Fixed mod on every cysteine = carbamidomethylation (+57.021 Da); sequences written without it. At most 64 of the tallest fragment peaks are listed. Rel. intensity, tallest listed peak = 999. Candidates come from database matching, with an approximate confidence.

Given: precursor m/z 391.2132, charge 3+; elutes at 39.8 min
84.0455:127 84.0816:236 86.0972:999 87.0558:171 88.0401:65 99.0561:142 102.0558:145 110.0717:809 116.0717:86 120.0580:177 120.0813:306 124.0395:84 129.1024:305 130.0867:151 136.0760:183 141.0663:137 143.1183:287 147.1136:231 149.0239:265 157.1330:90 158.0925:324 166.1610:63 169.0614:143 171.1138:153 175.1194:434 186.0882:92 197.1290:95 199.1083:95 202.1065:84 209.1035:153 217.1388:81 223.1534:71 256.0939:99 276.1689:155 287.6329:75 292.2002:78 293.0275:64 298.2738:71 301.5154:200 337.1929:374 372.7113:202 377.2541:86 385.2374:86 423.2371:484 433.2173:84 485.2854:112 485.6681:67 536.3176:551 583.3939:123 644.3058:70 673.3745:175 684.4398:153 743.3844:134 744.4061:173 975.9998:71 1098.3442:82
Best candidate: NAELAHIFTR 99%
Chemical formula: C52H82N16O15 | Theoretical neutral mass: 1170.6146 Da | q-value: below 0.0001 | Precursor neutral mass: 1170.618 Da
Marked peaks:
84.0455 127 Imm-E-H2O
84.0816 236 ?
86.0972 999 Imm-L/I
87.0558 171 a1
88.0401 65 ?
99.0561 142 ?
102.0558 145 Imm-E
110.0717 809 Imm-H
116.0717 86 ?
120.0580 177 ?
120.0813 306 Imm-F
124.0395 84 ?
129.1024 305 ?
130.0867 151 ?
136.0760 183 ?
141.0663 137 ?
143.1183 287 ?
147.1136 231 ?
149.0239 265 ?
157.1330 90 ?
158.0925 324 a2
166.1610 63 ?
169.0614 143 b2-NH3
171.1138 153 ?
175.1194 434 y1
186.0882 92 b2
197.1290 95 ?
199.1083 95 ?
202.1065 84 ?
209.1035 153 internal AH
217.1388 81 ?
223.1534 71 ?
256.0939 99 ?
276.1689 155 y2
287.6329 75 ?
292.2002 78 ?
293.0275 64 ?
298.2738 71 ?
301.5154 200 ?
337.1929 374 y5^2+
372.7113 202 y6^2+
377.2541 86 ?
385.2374 86 ?
423.2371 484 y3
433.2173 84 ?
485.2854 112 ?
485.6681 67 ?
536.3176 551 y4
583.3939 123 ?
644.3058 70 ?
673.3745 175 y5
684.4398 153 ?
743.3844 134 ?
744.4061 173 y6
975.9998 71 ?
1098.3442 82 ?

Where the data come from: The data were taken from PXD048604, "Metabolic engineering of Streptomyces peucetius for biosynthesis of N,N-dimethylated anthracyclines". The sample was sourced from Streptomyces peucetius subsp. caesius. The enzyme used for digestion was trypsin. The fragmentation method was HCD, and the measurements were made on Q Exactive HF.